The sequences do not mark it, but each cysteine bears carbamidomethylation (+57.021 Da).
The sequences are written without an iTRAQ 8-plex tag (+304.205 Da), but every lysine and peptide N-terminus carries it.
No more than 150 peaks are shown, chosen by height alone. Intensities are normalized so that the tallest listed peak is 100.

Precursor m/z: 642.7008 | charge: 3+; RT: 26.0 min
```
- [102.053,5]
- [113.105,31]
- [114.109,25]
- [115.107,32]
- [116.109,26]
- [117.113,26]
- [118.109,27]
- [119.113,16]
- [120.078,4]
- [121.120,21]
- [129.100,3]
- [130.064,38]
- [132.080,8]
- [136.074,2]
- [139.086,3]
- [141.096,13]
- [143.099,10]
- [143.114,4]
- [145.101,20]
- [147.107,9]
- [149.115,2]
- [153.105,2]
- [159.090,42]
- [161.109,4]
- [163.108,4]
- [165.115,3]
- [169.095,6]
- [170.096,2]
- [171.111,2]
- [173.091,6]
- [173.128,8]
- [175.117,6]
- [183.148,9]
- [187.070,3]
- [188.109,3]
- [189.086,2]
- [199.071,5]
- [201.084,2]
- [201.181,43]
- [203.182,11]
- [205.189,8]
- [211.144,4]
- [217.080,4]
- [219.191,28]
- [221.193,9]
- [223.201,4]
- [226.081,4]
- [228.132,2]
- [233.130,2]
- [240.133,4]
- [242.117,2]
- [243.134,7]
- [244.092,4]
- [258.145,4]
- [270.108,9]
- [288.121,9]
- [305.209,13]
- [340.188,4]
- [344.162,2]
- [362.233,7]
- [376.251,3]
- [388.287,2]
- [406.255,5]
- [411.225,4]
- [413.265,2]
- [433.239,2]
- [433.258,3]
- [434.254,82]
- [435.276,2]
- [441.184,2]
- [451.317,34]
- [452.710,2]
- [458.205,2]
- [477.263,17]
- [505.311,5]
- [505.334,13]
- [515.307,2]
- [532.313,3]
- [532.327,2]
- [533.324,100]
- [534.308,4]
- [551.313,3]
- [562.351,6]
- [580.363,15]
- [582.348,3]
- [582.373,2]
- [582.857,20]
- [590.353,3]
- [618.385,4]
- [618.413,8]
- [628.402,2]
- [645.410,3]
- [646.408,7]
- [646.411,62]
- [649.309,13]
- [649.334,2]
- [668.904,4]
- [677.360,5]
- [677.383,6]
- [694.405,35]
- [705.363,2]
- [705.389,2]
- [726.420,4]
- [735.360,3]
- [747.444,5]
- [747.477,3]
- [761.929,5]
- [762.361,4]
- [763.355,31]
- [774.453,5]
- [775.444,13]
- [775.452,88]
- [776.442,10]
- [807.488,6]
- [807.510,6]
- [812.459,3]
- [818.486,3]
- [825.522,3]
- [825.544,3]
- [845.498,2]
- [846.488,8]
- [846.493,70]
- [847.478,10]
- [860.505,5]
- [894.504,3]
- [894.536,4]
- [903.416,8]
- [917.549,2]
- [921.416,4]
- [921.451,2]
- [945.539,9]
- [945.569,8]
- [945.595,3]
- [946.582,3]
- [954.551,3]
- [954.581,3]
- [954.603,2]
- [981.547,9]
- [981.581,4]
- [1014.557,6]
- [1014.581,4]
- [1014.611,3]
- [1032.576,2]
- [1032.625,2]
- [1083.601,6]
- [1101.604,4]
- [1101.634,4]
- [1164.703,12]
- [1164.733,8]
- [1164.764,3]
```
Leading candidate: EVIEAVSSINEK, probability 99%
Formula: C70[13C]14H144N20[15N]2O28; Precursor error: -6.5 ppm; Intensity explained: 43%; Bonds covered: 11 of 11; Order taken from the database: none
Interpreted peaks: reporter ion (113.11), reporter ion (114.11), reporter ion (115.11), reporter ion (116.11), reporter ion (117.11), reporter ion (118.11), reporter ion (119.11), reporter ion (121.12), int. AVS-H2O (240.13), int. AVS (258.15), a1+ (406.26), b1+ (434.25), y1+ (451.32), a2+ (505.33), b2-H2O+ (515.31), b2+ (533.32), y2-H2O+ (562.35), y2+ (580.36), a3+ (618.41), b3-H2O+ (628.40), b3+ (646.41), y3-NH3+ (677.38), y3+ (694.41), b4+ (775.45), y4+ (807.49), b5+ (846.49), b6+ (945.57), y6+ (981.55), b7-H2O+ (1014.58), b7+ (1032.58), b8-H2O+ (1101.60)

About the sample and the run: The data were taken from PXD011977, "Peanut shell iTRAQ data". The sample is from Arachis hypogaea. Experimental condition: run type: fraction series; material: shell; extract: high-pH reversed-phase peptide fraction; itraq channels: mixed treatment conditions. Digested with trypsin. The spectra were recorded on TripleTOF 5600.